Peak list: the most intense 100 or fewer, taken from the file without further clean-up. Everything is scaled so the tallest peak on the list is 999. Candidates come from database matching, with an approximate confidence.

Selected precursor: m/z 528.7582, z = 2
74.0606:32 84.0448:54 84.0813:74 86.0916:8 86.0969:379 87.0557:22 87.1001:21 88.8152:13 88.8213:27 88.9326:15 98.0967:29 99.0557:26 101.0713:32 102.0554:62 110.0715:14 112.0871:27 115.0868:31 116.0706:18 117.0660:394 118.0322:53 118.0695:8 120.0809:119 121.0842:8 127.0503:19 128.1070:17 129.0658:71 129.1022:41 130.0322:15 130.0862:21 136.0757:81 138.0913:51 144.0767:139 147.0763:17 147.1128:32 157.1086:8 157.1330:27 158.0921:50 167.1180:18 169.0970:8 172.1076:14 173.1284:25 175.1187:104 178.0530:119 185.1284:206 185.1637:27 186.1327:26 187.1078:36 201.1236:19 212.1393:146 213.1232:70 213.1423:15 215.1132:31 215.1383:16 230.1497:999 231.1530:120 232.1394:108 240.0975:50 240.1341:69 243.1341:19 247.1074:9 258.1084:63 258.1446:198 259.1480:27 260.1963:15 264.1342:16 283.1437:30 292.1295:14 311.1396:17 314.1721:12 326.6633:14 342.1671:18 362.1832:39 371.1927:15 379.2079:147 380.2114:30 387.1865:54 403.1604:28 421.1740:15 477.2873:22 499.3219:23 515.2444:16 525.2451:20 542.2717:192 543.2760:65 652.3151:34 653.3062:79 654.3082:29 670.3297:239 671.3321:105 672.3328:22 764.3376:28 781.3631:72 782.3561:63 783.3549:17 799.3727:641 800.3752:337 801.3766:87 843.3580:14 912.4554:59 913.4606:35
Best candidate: [Carbamidomethyl]-SLEQYFGR
Match probability: 0.85
PTMs: carbamidomethylation on the N-terminus
Elemental formula: C47H69N13O15
Precursor mass error: -1.7 ppm
Intensity explained: 75%
Backbone bonds with an ion: 7 of 7
Stretches of unproven order: none
Explained peaks: 84.0448: E-H2O immonium; 86.0969: L/I immonium; 87.1001: L/I immonium iso1; 101.0713: Q immonium; 102.0554: E immonium; 112.0871: R-NH3 immonium; 117.0660: a1; 118.0695: a1 iso1; 120.0809: F immonium; 121.0842: F immonium iso1; 136.0757: Y immonium; 157.1086: y1-H2O; 158.0921: y1-NH3; 175.1187: y1; 215.1132: y2-NH3; 215.1383: internal-LE-CO; 230.1497: a2; 231.1530: a2 iso1; 232.1394: y2; 240.0975: internal-EQ-H2O; 240.1341: b2-H2O; 243.1341: internal-LE; 258.1084: internal-EQ; 258.1446: b2; 259.1480: b2 iso1; 264.1342: internal-QY-CO; 283.1437: internal-YF-CO; 292.1295: internal-QY; 311.1396: internal-YF; 362.1832: y3-NH3; 371.1927: internal-LEQ; 379.2079: y3; 380.2114: y3 iso1; 387.1865: b3; 403.1604: internal-EQY-H2O; 421.1740: internal-EQY; 515.2444: b4; 525.2451: y4-NH3; 542.2717: y4; 543.2760: y4 iso1; 653.3062: y5-NH3; 654.3082: y5-NH3 iso1; 670.3297: y5; 671.3321: y5 iso1; 672.3328: y5 iso2; 781.3631: y6-H2O; 799.3727: y6; 800.3752: y6 iso1; 801.3766: y6 iso2; 912.4554: y7; 913.4606: y7 iso1

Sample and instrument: Sample conditions: method: data-dependent acquisition. The peptides result from digestion with trypsin. Fragmentation | HCD.